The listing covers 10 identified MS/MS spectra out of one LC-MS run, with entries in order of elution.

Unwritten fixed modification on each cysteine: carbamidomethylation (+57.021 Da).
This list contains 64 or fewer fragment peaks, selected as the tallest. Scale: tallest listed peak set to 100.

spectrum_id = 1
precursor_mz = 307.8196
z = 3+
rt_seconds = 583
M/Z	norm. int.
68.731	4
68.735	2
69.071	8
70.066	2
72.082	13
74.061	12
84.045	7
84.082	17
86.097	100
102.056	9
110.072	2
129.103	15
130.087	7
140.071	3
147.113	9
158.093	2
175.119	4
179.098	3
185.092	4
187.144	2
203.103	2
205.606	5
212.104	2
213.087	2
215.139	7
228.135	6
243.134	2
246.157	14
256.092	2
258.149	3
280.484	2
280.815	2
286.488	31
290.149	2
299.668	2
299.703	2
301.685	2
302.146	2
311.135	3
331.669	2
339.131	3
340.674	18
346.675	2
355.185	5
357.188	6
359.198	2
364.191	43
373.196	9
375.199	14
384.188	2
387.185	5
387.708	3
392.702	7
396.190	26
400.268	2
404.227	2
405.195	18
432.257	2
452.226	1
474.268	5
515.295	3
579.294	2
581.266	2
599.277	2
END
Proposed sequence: M[Oxidation]GDKVEAR - probable, 90%
Molecular formula: C36H64N12O14S
Explained peaks: [(286.49, "precursor-64^3"), (84.08, "imm. K-17"), (375.20, "y3"), (246.16, "y2"), (72.08, "imm. V"), (102.06, "imm. E"), (84.05, "imm. E-18"), (357.19, "y3-18"), (474.27, "y4"), (175.12, "y1"), (179.10, "y3-18^2"), (387.71, "y7^2"), (302.15, "precursor-17^3"), (301.69, "y5^2"), (384.19, "b4-64"), (256.09, "b3-64"), (359.20, "y6^2"), (158.09, "y1-17")]

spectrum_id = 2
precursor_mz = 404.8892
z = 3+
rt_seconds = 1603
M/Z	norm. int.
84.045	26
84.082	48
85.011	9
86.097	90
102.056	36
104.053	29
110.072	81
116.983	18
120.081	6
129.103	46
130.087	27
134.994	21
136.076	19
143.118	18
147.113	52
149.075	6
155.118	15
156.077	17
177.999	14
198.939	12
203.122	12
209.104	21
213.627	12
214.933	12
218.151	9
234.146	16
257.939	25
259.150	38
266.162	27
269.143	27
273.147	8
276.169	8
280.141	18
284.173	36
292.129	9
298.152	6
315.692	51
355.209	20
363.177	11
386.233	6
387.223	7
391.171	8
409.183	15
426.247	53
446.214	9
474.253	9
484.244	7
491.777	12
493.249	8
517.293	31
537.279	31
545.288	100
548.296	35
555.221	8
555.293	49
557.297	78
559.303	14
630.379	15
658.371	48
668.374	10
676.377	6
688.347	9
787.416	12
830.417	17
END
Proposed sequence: VMRSALEAAHK - secure, 99%
Molecular formula: C51H89N17O15S; Protein's organism: Mus musculus
Explained peaks: [(545.29, "b5"), (86.10, "imm. L/I"), (110.07, "imm. H"), (557.30, "y10^2"), (426.25, "y4"), (147.11, "y1"), (555.29, "y5"), (84.08, "imm. K-17"), (658.37, "b6"), (129.10, "y1-18"), (284.17, "y2"), (102.06, "imm. E"), (548.30, "y10-18^2"), (517.29, "a5"), (537.28, "y5-18"), (104.05, "imm. M"), (266.16, "y2-18"), (130.09, "y1-17"), (269.14, "y5-18^2"), (84.05, "imm. E-18"), (209.10, "internal AH"), (355.21, "y3"), (280.14, "internal AAH"), (409.18, "internal EAAH"), (630.38, "a6"), (491.78, "y9^2"), (787.42, "b7"), (213.63, "y4^2"), (203.12, "a2"), (668.37, "y6"), (474.25, "b4"), (273.15, "b5^2"), (387.22, "b3")]

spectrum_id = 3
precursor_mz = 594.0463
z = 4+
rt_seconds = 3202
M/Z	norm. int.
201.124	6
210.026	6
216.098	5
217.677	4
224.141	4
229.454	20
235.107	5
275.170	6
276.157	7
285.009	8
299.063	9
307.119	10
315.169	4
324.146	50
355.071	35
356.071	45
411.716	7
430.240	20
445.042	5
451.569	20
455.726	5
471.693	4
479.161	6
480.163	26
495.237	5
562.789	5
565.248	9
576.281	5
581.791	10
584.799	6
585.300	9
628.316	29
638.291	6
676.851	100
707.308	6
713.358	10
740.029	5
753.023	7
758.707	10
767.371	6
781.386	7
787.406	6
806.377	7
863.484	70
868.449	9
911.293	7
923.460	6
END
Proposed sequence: VGGAEHSPASQPSLARDPADSPAR - probable, 90%
Molecular formula: C98H157N33O36; Protein's organism: Mus musculus
Explained peaks: [(676.85, "y13^2"), (628.32, "y12^2"), (430.24, "y4"), (451.57, "y13^3"), (758.71, "y23^3"), (713.36, "y7"), (868.45, "y17^2"), (585.30, "y11^2 isotope"), (806.38, "b9"), (584.80, "y11^2"), (638.29, "b7")]

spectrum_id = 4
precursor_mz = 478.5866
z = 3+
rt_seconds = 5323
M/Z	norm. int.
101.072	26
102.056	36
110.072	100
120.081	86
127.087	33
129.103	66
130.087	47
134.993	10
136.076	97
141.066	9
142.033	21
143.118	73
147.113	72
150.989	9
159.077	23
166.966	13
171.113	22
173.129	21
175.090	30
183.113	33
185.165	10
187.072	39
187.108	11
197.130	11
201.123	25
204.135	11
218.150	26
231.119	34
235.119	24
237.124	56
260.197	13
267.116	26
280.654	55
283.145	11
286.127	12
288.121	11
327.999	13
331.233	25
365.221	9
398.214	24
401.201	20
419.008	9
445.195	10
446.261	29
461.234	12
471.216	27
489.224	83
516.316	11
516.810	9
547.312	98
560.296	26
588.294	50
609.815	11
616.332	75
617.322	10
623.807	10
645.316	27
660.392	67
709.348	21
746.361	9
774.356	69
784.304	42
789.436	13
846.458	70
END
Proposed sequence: ARCTVGEITDALK - secure, 99%
Molecular formula: C59H104N18O21S; Protein's organism: Mus musculus
Explained peaks: [(547.31, "y5"), (489.22, "b4"), (147.11, "y1"), (846.46, "y8"), (774.36, "b7"), (660.39, "y6"), (129.10, "y1-18"), (588.29, "b5"), (130.09, "y1-17"), (102.06, "imm. E"), (446.26, "y4"), (645.32, "b6"), (471.22, "b4-18"), (560.30, "a5"), (331.23, "y3"), (401.20, "internal GEIT"), (789.44, "y7"), (260.20, "y2"), (288.12, "internal TDA"), (617.32, "a6"), (746.36, "a7")]

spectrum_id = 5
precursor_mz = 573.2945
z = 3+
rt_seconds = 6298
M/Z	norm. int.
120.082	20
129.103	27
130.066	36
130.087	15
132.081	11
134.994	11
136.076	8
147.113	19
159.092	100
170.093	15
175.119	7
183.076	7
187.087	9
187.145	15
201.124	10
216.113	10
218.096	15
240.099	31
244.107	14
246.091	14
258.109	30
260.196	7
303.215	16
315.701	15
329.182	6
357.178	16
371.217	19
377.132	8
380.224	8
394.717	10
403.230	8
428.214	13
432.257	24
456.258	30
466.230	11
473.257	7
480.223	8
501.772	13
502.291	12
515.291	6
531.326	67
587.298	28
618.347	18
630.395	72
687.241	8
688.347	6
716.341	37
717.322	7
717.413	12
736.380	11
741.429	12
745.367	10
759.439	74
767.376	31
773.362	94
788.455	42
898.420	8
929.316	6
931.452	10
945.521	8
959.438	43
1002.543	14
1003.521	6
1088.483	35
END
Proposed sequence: RGLEMEGWEVVERK - secure, 99%
Molecular formula: C74H120N22O23S; Protein's organism: Mus musculus
Explained peaks: [(159.09, "imm. W"), (773.36, "b7"), (759.44, "y6"), (630.40, "y5"), (531.33, "y4"), (959.44, "b8"), (716.34, "b6"), (1088.48, "b9"), (456.26, "b4"), (587.30, "b5"), (129.10, "y1-18"), (432.26, "y3"), (147.11, "y1"), (371.22, "y6-18^2"), (303.22, "y2"), (315.70, "y5^2"), (130.09, "y1-17"), (244.11, "internal GW"), (1002.54, "y8"), (501.77, "y8^2"), (741.43, "y6-18"), (216.11, "internal GW-28"), (745.37, "a7"), (931.45, "a8"), (380.22, "y6^2"), (480.22, "b8^2"), (945.52, "y7"), (473.26, "y7^2"), (688.35, "a6")]

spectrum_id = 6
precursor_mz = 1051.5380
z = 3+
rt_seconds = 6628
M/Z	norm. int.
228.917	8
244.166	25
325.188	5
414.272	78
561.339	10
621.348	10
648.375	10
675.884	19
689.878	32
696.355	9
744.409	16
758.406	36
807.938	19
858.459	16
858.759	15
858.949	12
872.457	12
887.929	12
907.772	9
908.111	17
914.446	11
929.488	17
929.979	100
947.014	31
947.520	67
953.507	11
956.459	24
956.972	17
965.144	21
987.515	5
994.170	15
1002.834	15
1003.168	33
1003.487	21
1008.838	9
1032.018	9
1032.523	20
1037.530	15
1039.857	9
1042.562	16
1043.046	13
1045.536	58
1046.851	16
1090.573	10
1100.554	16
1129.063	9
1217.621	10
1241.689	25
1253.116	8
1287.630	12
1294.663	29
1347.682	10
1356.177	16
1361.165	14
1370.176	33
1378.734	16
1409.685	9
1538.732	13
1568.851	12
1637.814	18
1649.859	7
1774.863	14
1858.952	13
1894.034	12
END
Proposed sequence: RLQNVGVHVTHHHVEDGFHGTFSFPGLK - probable, 90%
Molecular formula: C143H210N44O38; Protein's organism: Mus musculus
Explained peaks: [(929.98, "b16^2"), (414.27, "y4"), (1045.54, "precursor-18^3"), (758.41, "b13^2"), (1370.18, "b24^2"), (689.88, "b12^2"), (1294.66, "y12"), (1241.69, "b11"), (956.46, "y17^2"), (1032.52, "b18^2 isotope"), (807.94, "b14^2"), (1637.81, "y15"), (1100.55, "b19^2"), (1378.73, "b12"), (1361.17, "b24-18^2"), (1774.86, "y16"), (1538.73, "y14"), (1858.95, "b16"), (1287.63, "b23-18^2"), (872.46, "b15^2"), (887.93, "y16^2"), (953.51, "y9"), (561.34, "y5"), (1090.57, "y10"), (621.35, "b11^2"), (648.38, "y6"), (1129.06, "b20^2"), (1409.69, "y13"), (1032.02, "b18^2"), (1253.12, "b22^2")]

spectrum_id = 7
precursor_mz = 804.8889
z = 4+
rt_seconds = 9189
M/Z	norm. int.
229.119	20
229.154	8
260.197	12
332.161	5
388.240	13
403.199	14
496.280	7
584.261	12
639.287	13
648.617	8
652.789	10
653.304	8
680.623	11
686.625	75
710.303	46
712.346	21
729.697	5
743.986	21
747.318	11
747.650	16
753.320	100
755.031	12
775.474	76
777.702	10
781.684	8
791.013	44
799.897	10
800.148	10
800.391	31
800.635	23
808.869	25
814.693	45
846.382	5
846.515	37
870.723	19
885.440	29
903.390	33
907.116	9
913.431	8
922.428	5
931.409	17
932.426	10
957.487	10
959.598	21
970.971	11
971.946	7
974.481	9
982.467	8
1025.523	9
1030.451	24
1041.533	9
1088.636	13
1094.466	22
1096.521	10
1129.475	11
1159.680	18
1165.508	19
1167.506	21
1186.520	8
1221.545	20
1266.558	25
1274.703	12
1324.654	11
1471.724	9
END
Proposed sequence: [Gln->pyro-Glu]-QFRDEELEHHDTGLDHDAELAPAYALLK - probable, 90%
Molecular formula: C142H210N38O48; Protein's organism: Mus musculus
Explained peaks: [(753.32, "b19^3"), (775.47, "y7"), (686.63, "b17^3"), (710.30, "b11^2"), (814.69, "b21^3"), (791.01, "b20^3"), (846.52, "y8"), (903.39, "b15^2"), (800.39, "precursor-18^4"), (1030.45, "b8"), (800.64, "precursor-17^4"), (959.60, "y9"), (1167.51, "b9"), (229.12, "internal LD"), (1221.55, "b21^2"), (870.72, "b23^3"), (1159.68, "y11"), (403.20, "internal APAY"), (1088.64, "y10"), (388.24, "y7^2"), (584.26, "b9^2"), (260.20, "y2"), (1274.70, "y12"), (1129.48, "b19^2"), (652.79, "b10^2"), (1025.52, "y19^2"), (332.16, "internal PAY"), (729.70, "y20^3")]

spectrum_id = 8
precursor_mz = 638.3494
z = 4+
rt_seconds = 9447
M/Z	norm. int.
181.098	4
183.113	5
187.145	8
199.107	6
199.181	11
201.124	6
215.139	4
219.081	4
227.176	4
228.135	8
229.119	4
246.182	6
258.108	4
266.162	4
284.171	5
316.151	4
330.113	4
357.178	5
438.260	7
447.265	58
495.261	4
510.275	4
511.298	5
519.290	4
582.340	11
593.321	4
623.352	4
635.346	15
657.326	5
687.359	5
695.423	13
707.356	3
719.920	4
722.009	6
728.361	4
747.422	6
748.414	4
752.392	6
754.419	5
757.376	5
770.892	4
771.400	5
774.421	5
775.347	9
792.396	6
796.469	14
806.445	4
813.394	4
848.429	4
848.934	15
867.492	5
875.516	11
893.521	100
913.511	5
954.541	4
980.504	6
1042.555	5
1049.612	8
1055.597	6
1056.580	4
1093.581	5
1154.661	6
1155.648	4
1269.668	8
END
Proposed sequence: AGVEQLRLSTVDMTGVPTLANLHK - secure, 99%
Molecular formula: C110H188N32O35S; Protein's organism: Mus musculus
Explained peaks: [(893.52, "y8"), (447.27, "y8^2"), (635.35, "b12^2"), (796.47, "y7"), (695.42, "y6"), (875.52, "y8-18"), (582.34, "y5"), (228.14, "b3"), (1269.67, "b12"), (187.15, "internal TL-28"), (1049.61, "y10"), (438.26, "y8-18^2"), (201.12, "internal LS"), (199.11, "internal PT"), (1055.60, "b10"), (1154.66, "b11"), (357.18, "b4"), (754.42, "b7"), (771.40, "b15-18^2 isotope"), (511.30, "y4"), (183.11, "internal LS-18"), (284.17, "y2"), (316.15, "internal TVD"), (770.89, "b15-18^2"), (748.41, "y14^2"), (229.12, "internal VE"), (519.29, "b10-18^2"), (181.10, "internal PT-18"), (258.11, "internal EQ"), (954.54, "b9"), (266.16, "y7^3"), (215.14, "internal TL")]

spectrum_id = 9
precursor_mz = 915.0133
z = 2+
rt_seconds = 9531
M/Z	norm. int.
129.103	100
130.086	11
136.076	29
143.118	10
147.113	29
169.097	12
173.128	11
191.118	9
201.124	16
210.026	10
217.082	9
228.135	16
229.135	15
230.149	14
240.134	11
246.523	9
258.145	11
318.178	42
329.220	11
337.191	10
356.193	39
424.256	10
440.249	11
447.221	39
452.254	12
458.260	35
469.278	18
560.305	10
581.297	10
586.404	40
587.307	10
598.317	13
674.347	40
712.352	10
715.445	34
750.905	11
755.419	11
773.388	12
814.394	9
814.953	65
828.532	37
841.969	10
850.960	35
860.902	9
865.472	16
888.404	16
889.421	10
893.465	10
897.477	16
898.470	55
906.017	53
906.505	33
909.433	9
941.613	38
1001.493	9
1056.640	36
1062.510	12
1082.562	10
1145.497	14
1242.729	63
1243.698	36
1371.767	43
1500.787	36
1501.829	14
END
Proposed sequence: VTKEEWDIIEGLIRK - secure, 99%
Molecular formula: C83H137N21O25; Protein's organism: Mus musculus
Explained peaks: [(129.10, "y1-18"), (814.95, "y13^2"), (1242.73, "y10"), (906.02, "precursor-18^2"), (1371.77, "y11"), (586.40, "y5"), (941.61, "y8"), (828.53, "y7"), (1056.64, "y9"), (1500.79, "y12"), (458.26, "b4"), (715.45, "y6"), (906.51, "precursor-17^2"), (147.11, "y1"), (201.12, "b2"), (888.40, "b7"), (865.47, "y14^2"), (230.15, "internal TK"), (773.39, "b6"), (750.91, "y12^2"), (440.25, "b4-18"), (240.13, "internal KE-18"), (258.15, "internal KE"), (130.09, "y1-17"), (173.13, "a2"), (329.22, "b3"), (841.97, "b14^2"), (587.31, "b5"), (1001.49, "b8")]

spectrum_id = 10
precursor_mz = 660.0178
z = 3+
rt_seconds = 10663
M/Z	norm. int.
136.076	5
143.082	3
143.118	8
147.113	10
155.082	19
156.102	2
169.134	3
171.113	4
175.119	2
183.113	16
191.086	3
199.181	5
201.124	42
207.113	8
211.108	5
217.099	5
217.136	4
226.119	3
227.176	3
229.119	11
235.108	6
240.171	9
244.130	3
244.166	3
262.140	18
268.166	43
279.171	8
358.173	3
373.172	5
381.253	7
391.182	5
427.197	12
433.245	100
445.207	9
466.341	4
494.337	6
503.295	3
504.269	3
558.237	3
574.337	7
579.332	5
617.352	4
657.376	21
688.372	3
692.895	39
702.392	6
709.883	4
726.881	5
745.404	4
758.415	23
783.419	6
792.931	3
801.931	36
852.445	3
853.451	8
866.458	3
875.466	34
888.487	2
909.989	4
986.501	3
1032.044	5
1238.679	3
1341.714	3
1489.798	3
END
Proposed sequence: EVFSMAGVVVRADILEDK - secure, 99%
Molecular formula: C87H144N22O28S; Protein's organism: Mus musculus
Explained peaks: [(201.12, "a2"), (692.90, "y13^2"), (801.93, "y15^2"), (875.47, "y16^2"), (758.42, "y14^2"), (657.38, "y12^2"), (262.14, "y2"), (229.12, "b2"), (147.11, "y1"), (445.21, "b4-18"), (207.11, "internal FS-28"), (235.11, "internal FS"), (211.11, "b2-18"), (217.10, "internal FS-18"), (391.18, "y3"), (199.18, "internal IL-28"), (579.33, "y10^2"), (373.17, "y3-18"), (617.35, "y5"), (792.93, "y15-18^2"), (504.27, "y4"), (866.46, "y16-18^2"), (227.18, "internal IL"), (244.13, "y2-18")]

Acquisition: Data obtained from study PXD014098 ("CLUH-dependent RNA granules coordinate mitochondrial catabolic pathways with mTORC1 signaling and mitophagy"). Organism(s): Mus musculus. The study asks how the mRNA-binding protein CLUH organises mitochondrial metabolism in liver cells in response to nutrients. Label-free proteomics compared primary hepatocytes from liver-specific Cluh knockout mice and wild-type littermates, under basal glucose-rich medium and after 2 h of HBSS starvation. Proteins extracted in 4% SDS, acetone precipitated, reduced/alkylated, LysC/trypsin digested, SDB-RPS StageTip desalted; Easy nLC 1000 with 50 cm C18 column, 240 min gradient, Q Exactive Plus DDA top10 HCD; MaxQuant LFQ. The sample: material: primary hepatocytes; genotype: liver-specific Cluh knockout. The enzyme used for digestion was trypsin. Fragmentation method: HCD.